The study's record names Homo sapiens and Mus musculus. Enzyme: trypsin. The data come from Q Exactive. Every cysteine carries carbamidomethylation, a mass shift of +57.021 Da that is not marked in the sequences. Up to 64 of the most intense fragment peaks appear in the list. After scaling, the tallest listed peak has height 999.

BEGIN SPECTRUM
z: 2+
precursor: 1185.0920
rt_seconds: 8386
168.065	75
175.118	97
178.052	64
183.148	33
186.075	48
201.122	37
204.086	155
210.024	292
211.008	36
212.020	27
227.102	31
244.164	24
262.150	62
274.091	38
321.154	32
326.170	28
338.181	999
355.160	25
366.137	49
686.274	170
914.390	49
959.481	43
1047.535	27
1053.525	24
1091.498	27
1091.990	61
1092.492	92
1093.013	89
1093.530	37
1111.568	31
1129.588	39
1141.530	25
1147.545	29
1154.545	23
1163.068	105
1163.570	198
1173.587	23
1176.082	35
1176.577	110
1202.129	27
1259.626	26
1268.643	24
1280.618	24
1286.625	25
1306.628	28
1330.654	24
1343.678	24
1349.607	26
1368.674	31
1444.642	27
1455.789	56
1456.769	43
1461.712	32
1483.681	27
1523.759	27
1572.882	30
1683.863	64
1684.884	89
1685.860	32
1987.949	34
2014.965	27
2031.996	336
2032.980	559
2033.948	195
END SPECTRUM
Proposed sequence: unknown
Precursor neutral mass: 2368.169 Da